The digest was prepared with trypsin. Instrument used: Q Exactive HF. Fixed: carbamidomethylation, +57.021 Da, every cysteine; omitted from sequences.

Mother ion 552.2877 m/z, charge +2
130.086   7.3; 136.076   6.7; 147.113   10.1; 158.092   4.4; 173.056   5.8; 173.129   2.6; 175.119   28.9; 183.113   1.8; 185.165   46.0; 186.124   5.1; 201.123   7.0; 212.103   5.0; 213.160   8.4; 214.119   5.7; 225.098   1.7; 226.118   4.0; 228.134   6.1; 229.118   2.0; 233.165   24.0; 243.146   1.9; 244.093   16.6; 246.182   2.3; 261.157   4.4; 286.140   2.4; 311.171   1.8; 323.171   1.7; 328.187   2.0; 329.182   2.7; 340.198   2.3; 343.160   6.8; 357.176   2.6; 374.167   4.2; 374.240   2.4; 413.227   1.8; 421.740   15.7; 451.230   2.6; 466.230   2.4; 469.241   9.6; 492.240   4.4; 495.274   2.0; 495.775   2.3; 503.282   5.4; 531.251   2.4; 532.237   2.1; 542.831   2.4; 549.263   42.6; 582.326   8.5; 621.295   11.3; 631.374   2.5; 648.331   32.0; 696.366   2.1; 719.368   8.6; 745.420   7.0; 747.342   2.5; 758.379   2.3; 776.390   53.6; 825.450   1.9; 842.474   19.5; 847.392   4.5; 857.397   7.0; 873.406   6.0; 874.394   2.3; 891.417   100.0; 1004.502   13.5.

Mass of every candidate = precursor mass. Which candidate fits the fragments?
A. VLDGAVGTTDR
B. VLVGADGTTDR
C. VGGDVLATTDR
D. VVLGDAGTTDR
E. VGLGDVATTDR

Pick A, VLDGAVGTTDR. b and y ions with a match: 10 for A, 6 for B, 4 for C, 4 for D and 3 for E.

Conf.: almost certain, 99%
Peak annotations: 158.09 -> y1-17 | 173.06 -> int DG | 175.12 -> y1 | 185.17 -> a2 | 201.12 -> int LD-28 | 213.16 -> b2 | 228.13 -> int GAV | 229.12 -> int LD | 244.09 -> int DGA | 286.14 -> int LDG | 328.19 -> b3 | 329.18 -> int AVGT | 343.16 -> int DGAV | 357.18 -> int LDGA | 374.17 -> y3-17 | 492.24 -> y4 | 531.25 -> y5-18 | 532.24 -> y5-17 | 549.26 -> y5 | 648.33 -> y6 | 719.37 -> y7 | 758.38 -> y8-18 | 776.39 -> y8 | 873.41 -> y9-18 | 874.39 -> y9-17 | 891.42 -> y9 | 1004.50 -> y10